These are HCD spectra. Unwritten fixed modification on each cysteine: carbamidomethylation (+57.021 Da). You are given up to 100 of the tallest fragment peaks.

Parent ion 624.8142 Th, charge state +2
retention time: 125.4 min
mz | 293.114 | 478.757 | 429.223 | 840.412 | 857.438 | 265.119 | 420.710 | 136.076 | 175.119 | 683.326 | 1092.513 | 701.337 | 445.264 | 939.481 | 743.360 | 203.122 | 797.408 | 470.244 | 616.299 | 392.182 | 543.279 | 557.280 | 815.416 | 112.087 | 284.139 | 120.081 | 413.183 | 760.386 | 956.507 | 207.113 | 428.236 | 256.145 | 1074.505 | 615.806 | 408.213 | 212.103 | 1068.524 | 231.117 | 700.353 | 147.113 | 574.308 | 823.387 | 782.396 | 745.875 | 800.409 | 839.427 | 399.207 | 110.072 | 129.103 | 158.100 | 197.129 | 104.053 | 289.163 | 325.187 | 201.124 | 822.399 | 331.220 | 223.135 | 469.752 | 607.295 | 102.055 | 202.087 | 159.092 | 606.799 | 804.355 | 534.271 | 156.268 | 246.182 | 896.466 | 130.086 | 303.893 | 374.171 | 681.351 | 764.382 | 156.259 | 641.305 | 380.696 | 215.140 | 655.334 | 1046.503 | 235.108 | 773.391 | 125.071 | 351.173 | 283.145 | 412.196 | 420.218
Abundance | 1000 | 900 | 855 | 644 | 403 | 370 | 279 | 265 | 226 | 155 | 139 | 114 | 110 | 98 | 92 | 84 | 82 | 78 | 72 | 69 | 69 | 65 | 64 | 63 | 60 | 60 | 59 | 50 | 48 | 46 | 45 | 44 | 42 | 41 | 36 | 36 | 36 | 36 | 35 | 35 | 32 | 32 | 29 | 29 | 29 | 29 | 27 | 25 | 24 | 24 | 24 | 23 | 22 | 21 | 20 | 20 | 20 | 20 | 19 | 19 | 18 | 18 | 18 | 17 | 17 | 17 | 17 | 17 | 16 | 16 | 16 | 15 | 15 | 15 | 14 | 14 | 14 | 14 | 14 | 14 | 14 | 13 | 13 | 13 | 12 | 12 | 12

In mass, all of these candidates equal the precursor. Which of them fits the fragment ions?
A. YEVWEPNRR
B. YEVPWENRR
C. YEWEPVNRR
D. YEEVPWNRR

Option B.

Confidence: very strong, 99%
Ion assignments: 175.119 [y(1)+]; 331.220 [y(2)+]; 445.264 [y(3)+]; 574.308 [y(4)+]; 760.386 [y(5)+]; 380.696 [y(5)++]; 857.438 [y(6)+]; 429.223 [y(6)++]; 956.507 [y(7)+]; 478.757 [y(7)++]; 543.279 [y(8)++]; 293.114 [b(2)+]; 392.182 [b(3)+]; 804.355 [b(6)+]; 1074.505 [b(8)+]; 428.236 [y(3)-NH3+]; 557.280 [y(4)-NH3+]; 743.360 [y(5)-NH3+]; 839.427 [y(6)-H2O+]; 840.412 [y(6)-NH3+]; 420.218 [y(6)-H2O++]; 420.710 [y(6)-NH3++]; 939.481 [y(7)-NH3+]; 469.752 [y(7)-H2O++]; 470.244 [y(7)-NH3++]; 1068.524 [y(8)-NH3+]; 534.271 [y(8)-H2O++]; 374.171 [b(3)-H2O+]; 265.119 [a(2)+]; 1046.503 [a(8)+]; 615.806 [parent-H2O++]; 616.299 [parent-NH3++]; 197.129 [VP internal]; 256.145 [PW-CO internal]; 284.139 [PW internal]; 413.183 [PWE internal]; 683.326 [PWENR internal]; 102.055 [E immonium]; 112.087 [R-NH3 immonium]; 136.076 [Y immonium]; 159.092 [W immonium]